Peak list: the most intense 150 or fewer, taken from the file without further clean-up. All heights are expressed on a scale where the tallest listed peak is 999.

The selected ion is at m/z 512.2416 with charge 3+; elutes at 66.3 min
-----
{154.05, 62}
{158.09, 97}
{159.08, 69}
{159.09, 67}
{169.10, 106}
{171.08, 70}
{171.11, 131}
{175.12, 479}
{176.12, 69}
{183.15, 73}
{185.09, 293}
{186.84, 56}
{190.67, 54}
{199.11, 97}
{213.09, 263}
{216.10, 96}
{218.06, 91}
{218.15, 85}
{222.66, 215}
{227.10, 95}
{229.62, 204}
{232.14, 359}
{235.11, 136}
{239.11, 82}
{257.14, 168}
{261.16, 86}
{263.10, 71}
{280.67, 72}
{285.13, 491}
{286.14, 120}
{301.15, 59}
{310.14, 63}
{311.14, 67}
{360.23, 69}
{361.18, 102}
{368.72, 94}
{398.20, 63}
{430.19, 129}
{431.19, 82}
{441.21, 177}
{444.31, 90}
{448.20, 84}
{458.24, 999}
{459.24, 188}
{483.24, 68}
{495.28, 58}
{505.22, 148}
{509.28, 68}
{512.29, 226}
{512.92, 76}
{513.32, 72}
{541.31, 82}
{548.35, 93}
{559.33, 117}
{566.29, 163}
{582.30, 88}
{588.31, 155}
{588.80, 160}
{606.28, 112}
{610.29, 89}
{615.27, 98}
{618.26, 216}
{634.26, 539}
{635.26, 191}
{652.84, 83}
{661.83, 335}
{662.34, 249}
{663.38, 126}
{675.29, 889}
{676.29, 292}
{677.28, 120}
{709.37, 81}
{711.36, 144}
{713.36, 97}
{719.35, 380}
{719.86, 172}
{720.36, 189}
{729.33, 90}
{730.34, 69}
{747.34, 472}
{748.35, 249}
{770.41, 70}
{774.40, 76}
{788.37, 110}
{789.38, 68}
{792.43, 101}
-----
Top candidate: HFYGELLGC[+57.0215]PEGR
Match confidence: near certain
Other contenders: none found
Calculated monoisotopic mass: 1533.7034 Da | Mass error: -0.3 ppm | Explained intensity: 56% | Backbone bonds with an ion: 11 of 12 | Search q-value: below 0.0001 | Protein: Dioxygenase/Glyoxalase, bleomycin resistance protein (Rmet_4906, Q1LDK8) | Neutral mass: 1533.703 Da | Order not fixed by the main ion series: H1-F2
Marked peaks: y4 = 458.24 | y6 = 675.29 | b5 = 634.26 | b2 = 285.13 | y1 = 175.12 | b6 = 747.34 | a6 = 719.35 | y2 = 232.14 | y6 M+1 = 676.29 | b6 M+1 = 748.35 | y5 = 618.26 | y4++ = 229.62 | b5 M+1 = 635.26 | a6 M+1 = 720.36 | y4 M+1 = 459.24 | y4-NH3 = 441.21 | a2 = 257.14 | b4 = 505.22 | internal LG = 171.11 | b3-H2O = 430.19 | y7 = 788.37 | y3 = 361.18 | y1-NH3 = 158.09 | internal PE-CO = 199.11 | internal PE = 227.10 | internal GC[+57.0215] = 218.06 | b6-H2O = 729.33 | b3 = 448.20 | y1 M+1 = 176.12 | internal FY = 311.14

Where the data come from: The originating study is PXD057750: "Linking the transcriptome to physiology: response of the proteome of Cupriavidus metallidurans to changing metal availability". Organism: Cupriavidus metallidurans CH34. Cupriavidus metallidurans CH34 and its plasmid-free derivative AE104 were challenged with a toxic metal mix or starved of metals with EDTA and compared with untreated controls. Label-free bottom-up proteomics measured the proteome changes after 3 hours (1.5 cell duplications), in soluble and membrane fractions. Proteins were cut into peptides with trypsin. Setup: Orbitrap Exploris 480, HCD.